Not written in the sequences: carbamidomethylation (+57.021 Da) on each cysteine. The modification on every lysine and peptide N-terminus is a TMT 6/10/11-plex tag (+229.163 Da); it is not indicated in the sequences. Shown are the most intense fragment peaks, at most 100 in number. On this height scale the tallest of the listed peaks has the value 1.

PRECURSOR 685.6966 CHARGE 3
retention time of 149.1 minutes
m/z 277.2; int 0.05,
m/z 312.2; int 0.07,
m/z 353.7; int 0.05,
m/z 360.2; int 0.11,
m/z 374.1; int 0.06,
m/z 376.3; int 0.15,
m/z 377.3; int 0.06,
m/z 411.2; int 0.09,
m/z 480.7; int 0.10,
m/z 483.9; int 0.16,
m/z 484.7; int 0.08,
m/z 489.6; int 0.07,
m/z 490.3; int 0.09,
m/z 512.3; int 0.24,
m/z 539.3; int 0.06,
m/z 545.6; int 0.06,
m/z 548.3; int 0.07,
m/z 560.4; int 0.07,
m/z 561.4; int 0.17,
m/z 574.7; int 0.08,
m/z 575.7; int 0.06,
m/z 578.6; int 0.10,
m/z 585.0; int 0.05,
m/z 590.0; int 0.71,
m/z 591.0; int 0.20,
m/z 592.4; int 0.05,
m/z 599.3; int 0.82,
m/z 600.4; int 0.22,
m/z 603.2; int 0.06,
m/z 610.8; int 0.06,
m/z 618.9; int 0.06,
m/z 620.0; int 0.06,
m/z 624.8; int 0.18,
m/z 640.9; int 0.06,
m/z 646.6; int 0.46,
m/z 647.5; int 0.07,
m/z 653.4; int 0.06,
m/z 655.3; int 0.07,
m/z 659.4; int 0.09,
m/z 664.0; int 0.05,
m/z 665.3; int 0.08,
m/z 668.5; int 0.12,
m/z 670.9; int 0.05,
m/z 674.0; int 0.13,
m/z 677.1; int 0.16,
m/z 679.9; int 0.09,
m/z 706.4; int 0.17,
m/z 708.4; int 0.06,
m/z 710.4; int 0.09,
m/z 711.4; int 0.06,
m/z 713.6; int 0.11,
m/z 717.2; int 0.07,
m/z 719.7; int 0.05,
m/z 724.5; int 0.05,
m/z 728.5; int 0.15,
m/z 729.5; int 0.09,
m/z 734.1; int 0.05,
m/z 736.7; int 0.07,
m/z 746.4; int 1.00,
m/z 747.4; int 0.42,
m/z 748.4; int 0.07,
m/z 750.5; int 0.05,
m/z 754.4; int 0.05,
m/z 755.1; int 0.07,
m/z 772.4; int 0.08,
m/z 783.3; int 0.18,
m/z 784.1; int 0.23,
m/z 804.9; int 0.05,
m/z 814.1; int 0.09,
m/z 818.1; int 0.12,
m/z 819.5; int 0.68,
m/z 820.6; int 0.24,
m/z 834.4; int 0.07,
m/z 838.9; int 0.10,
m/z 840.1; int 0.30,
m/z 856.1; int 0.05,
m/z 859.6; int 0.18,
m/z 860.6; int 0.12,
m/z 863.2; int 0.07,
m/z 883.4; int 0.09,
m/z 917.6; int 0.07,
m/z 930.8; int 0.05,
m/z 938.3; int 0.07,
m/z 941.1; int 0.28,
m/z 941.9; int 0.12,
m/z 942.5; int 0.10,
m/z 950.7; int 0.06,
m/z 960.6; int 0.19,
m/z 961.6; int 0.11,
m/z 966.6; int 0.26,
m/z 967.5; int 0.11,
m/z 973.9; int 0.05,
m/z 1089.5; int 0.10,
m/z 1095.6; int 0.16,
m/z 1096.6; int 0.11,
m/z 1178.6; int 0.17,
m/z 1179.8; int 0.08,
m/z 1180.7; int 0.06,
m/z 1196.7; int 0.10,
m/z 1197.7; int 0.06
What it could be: {"FVDDLFETLFSTVHR": "99%"}
Modified residues: only the fixed ones | Elemental formula: C93[13C]4H144N21[15N]O27 | Precursor mass error: +0.2 ppm | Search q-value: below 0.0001 | Source protein: Plexin-A2 (PLXNA2, O75051) | Neutral mass: 2054.068 Da
What each peak is: y2 (312.2), y3 (411.2), y4 (512.3), y6 (746.4), y7 (859.6), y8 (960.6), y9 (1089.5), y10²⁺ (618.9), y14²⁺ (840.1), b4 (706.4), b5 (819.5), b6 (966.6), b7 (1095.6), b7²⁺ (548.3), b8 (1196.7), b11²⁺ (772.4), b14²⁺ (941.1), y8-H2O (942.5), b8-H2O (1178.6), b8-H2O²⁺ (590.0), b9-H2O²⁺ (646.6), b12-H2O²⁺ (814.1), y5 or b8²⁺ (599.3), prec-H2O³⁺ (679.9), y6 13C (747.4), b5 13C (820.6), y7 13C (860.6), y8 13C (961.6), b6 13C (967.5), b7 13C (1096.6), b8-H2O 13C (1179.8), b8 13C (1197.7)

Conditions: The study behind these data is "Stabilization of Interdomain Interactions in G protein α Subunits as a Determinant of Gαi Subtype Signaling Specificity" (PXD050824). Organism of origin: Homo sapiens. The proteins had been digested by trypsin. Run on Orbitrap Fusion, fragmented with CID. Fragments were measured at unit resolution, so match them within 0.5 m/z.